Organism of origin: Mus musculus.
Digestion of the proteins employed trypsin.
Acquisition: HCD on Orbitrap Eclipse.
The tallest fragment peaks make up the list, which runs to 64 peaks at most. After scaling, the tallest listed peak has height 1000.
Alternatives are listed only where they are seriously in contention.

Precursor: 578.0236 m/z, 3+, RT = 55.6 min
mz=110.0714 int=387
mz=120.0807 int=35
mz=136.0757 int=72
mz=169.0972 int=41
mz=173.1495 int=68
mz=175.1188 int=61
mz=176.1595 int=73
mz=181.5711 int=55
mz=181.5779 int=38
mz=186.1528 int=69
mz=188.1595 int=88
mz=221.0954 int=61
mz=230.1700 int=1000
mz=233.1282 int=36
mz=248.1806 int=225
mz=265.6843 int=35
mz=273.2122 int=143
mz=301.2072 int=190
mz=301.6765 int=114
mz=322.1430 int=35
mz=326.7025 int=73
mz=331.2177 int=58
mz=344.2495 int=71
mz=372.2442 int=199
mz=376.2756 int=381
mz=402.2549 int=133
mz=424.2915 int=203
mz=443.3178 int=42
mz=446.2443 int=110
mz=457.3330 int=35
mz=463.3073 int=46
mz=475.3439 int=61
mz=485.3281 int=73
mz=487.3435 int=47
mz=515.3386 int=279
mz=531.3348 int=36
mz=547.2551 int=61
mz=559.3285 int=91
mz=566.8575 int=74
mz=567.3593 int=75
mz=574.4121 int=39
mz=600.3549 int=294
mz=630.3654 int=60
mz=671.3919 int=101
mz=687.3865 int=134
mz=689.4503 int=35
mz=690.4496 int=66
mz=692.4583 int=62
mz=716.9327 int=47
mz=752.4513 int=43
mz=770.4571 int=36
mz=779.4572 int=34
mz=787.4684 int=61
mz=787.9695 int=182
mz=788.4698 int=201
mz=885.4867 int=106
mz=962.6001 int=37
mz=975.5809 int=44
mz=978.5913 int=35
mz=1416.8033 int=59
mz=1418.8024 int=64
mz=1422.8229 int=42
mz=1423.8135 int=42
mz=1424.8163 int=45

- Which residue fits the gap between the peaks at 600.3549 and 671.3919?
  The residue mass of alanine (A) is 71.0371, which matches the gap of 71.0370.

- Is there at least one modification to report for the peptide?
  Yes. Present: a TMT 6/10/11-plex tag on the N-terminus, a TMT 6/10/11-plex tag on K9 and a TMT 6/10/11-plex tag on K10.

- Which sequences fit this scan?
  [TMT6plex]-AAIDAVDNK[TMT6plex]K[TMT6plex], secure, 99%

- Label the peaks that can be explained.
  intact tag = 230.1700, a1 = 273.2122, b1 = 301.2072, a2 = 344.2495, b2 = 372.2442, y1 = 376.2756, y3^2+ = 424.2915, a3 = 457.3330, b3 = 485.3281, y5^2+ = 531.3348, y6^2+ = 566.8575, y6^2+ iso1 = 567.3593, b4 = 600.3549, b5 = 671.3919, b6-H2O = 752.4513, b6 = 770.4571, b7 = 885.4867, y4 = 962.6001

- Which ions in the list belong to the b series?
  b1, b2, b3, b4, b5, b6 and b7.

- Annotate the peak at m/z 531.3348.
  m/z 531.3348 is y5^2+: the last 5 residues (VDNKK), charge 2+.